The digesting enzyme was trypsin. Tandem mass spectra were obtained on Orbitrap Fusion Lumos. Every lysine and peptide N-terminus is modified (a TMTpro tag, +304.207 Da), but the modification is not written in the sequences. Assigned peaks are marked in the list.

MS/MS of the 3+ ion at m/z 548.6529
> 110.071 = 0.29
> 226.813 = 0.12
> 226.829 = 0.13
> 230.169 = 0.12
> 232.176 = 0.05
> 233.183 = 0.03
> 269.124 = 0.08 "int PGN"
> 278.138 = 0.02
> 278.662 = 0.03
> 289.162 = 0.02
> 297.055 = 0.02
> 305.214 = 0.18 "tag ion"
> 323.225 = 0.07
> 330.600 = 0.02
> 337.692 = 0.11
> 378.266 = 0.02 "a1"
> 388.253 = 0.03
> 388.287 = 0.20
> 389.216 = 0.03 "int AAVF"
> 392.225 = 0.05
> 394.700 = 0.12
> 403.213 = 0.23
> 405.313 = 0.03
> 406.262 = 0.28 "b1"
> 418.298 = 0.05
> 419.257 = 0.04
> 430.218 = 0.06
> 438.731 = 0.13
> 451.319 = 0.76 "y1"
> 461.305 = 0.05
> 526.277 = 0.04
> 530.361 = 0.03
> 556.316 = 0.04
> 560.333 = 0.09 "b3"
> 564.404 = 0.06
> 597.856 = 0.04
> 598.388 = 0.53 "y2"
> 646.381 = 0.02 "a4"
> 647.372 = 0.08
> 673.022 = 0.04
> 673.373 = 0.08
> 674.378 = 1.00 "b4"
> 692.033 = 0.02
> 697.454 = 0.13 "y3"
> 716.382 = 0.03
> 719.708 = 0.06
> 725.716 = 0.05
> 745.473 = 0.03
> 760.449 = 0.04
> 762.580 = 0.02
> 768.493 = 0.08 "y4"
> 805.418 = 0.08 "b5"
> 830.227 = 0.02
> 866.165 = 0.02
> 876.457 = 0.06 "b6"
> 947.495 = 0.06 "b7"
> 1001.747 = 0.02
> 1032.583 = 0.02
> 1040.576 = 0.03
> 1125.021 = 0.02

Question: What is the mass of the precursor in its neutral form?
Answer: It comes to 1642.937 Da, via (m/z − 1.00728) × 3.

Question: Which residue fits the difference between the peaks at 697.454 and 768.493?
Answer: Peak-to-peak difference 71.039; matches alanine (A), residue mass 71.037.

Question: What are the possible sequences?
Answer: TPGNMAAVFK, 0.99

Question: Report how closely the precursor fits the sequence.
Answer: With a calculated m/z of 548.6527, the error comes to +0.4 ppm.

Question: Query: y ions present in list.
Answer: y1, y2, y3 and y4.

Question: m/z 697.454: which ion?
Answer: m/z 697.454 is labelled y3, which refers to the last 3 residues (VFK), charge 1+.

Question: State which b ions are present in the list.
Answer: b1, b3, b4, b5, b6 and b7.